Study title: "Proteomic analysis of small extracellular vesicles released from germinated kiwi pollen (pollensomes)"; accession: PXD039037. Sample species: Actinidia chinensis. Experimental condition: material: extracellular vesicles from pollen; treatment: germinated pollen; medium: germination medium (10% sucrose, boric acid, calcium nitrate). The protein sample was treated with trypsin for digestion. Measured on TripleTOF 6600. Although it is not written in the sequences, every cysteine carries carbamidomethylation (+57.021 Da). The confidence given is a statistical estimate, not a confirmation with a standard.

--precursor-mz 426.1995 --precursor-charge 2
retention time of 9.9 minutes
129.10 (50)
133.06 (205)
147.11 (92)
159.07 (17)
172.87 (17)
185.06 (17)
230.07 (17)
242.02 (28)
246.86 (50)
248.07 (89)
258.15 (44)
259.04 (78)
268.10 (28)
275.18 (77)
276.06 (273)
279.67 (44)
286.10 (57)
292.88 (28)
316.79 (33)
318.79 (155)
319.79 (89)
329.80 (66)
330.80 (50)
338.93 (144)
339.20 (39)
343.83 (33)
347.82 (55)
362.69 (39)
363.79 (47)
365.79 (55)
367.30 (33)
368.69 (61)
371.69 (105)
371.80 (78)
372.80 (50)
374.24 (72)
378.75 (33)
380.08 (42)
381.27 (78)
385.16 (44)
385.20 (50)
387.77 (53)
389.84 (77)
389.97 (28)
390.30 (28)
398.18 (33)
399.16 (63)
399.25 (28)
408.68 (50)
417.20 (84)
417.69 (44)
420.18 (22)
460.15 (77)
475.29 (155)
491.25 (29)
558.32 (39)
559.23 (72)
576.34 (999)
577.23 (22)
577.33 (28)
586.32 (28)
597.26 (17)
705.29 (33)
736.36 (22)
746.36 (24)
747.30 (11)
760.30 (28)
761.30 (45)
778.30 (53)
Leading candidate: DCTTVQK - 99%
Calculated monoisotopic mass: 850.3855 Da
Error: -1.2 ppm
Intensity explained: 48%
Bonds covered: 6 of 6
Neutral mass: 850.384 Da
Identified fragments: 576.34 y5+ | 276.06 b2+ | 475.29 y4+ | 147.11 y1+ | 248.07 a2+ | 417.20 precursor-H2O++ | 275.18 y2+ | 460.15 b4-H2O+ | 374.24 y3+ | 559.23 b5-H2O+ | 368.69 y6++ | 129.10 y1-H2O+ | 258.15 y2-NH3+ | 279.67 y5-H2O++ | 417.69 precursor-NH3++ | 558.32 y5-H2O+ | 705.29 b6+ | 577.23 b5+ | 736.36 y6+